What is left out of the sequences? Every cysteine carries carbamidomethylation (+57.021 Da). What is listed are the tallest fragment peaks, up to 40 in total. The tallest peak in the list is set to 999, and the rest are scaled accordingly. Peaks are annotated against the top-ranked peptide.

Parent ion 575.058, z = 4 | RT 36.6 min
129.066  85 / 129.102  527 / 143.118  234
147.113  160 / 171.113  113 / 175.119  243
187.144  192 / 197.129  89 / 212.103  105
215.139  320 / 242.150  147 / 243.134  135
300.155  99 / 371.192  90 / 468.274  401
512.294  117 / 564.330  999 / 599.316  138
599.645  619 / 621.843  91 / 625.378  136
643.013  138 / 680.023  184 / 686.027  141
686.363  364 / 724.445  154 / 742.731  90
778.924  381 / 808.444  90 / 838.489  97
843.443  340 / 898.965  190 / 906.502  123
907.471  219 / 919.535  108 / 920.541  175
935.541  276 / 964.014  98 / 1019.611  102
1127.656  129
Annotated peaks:
y1 +R	175.119
y9	1127.656
y9(2+)	564.330
y10(2+) +D	621.843
y11(2+) +E	686.363
y13(2+) +GK	778.924
y14(2+) +E	843.443
y15(2+) +Q	907.471
y16(2+) +I	964.014
y16(3+)	643.013
y17(3+) +E	686.027
y19(3+) +GI	742.731
b2 +AG	129.066
b3 +I	242.150
b4 +E	371.192
y15-NH3(2+)	898.965
int GI-CO	143.118
int GI	171.113
int IE-CO	215.139
int IE	243.134
int GIE	300.155
Sequences that fit: {"AGIEIQEGKEDPLLEKESRR": 0.99}
Calculated monoisotopic mass: 2296.2023 Da; Protein: Phosphatidylinositol-3,5-bisphosphate 3-phosphatase MTMR3 (MTMR3, Q13615); Protein positions: 710-729; Taxon: Homo sapiens; Observed mass: 2296.203 Da; Residues whose order the peaks leave open: G8-K9, P12-R19

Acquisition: The sample comes from Homo sapiens. For digestion, trypsin was used. Frag. method: HCD.